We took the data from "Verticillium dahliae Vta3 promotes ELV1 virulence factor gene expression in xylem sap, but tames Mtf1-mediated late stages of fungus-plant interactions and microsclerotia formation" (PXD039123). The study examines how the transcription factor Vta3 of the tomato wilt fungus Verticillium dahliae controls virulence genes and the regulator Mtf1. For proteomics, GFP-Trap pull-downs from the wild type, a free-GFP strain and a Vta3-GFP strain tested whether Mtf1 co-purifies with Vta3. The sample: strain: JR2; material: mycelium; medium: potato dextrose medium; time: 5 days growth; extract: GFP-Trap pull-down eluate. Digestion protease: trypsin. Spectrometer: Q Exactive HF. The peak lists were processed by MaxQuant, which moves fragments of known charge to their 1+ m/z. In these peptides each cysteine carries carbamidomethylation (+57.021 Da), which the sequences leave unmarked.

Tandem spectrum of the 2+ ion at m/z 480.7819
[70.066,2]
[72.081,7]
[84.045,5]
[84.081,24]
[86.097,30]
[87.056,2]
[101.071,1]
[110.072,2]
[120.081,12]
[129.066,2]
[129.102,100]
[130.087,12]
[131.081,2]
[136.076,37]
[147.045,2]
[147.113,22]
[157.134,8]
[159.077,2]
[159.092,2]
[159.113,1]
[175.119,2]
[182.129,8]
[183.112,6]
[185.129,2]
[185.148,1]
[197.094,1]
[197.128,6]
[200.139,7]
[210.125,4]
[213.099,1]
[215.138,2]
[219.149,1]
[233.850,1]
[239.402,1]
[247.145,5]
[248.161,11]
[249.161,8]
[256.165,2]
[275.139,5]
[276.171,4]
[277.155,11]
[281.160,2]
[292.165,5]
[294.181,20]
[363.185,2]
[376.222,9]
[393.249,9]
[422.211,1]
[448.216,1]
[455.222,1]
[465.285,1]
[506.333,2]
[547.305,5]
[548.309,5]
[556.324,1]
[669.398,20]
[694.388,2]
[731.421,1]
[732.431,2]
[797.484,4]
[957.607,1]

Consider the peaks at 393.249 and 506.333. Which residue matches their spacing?
Spacing 113.084 -> leucine or isoleucine (L/I), residue mass 113.084.

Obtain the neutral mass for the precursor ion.
Computed: 959.549 Da. Method: (m/z − 1.00728) × 2.

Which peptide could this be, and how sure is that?
YKYIVFK
Probability correct: 99%

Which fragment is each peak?
* 129.10 = y1-H2O
* 136.08 = imm(Y)
* 86.10 = imm(L/I)
* 84.08 = imm(K-NH3)
* 147.11 = y1
* 669.40 = y5
* 294.18 = y2
* 130.09 = y1-NH3
* 120.08 = imm(F)
* 277.16 = y2-NH3
* 393.25 = y3
* 376.22 = y3-NH3
* 72.08 = imm(V)
* 292.17 = b2
* 275.14 = b2-NH3
* 247.15 = int(VF)
* 797.48 = y6
* 276.17 = y2-H2O
* 506.33 = y4
* 219.15 = int(VF-CO)

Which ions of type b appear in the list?
b2.

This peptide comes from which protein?
Cofilin (VDGE_08897, A0A444S5C8), residues 59 to 65 (other genes whose proteins hold it: 1).